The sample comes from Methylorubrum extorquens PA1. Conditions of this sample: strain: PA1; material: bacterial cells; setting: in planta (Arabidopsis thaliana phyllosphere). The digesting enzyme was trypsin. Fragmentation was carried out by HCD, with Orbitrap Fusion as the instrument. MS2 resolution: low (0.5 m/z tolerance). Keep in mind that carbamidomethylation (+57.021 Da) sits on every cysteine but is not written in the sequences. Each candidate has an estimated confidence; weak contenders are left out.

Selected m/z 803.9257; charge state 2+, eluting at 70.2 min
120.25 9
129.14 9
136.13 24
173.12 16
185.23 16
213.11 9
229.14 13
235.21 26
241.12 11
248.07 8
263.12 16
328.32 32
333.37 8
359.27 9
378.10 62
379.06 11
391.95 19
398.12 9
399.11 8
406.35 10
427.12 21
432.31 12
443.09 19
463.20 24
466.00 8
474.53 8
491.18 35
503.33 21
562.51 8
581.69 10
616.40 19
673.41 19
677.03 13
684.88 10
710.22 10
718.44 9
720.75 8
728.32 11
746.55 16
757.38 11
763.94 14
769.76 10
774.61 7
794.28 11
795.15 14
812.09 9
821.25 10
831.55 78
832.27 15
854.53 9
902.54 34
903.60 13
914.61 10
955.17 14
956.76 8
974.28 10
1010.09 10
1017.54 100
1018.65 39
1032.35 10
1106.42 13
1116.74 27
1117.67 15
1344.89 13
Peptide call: VYDLVDAGTGIAVASR - 99%
Elemental formula: C70H115N19O24
Explained intensity: 54%
Bonds covered: 11 of 15
Measured neutral mass: 1605.837 Da
Order not fixed by the main ion series: V1-Y2, V13-R16
Assigned peaks: 432.31: y4, 503.33: y5 +A, 616.40: y6 +I, 673.41: y7 +G, 774.61: y8 +T, 831.55: y9 +G, 902.54: y10 +A, 1017.54: y11 +D, 1116.74: y12 +V, 263.12: b2 +VY, 378.10: b3 +D, 491.18: b4 +L, 235.21: a2, 463.20: a4, 562.51: a5, 795.15: parent-H2O++, 136.13: immonium Y, 379.06: b3 isotope, 903.60: y10 isotope, 1018.65: y11 isotope, 1117.67: y12 isotope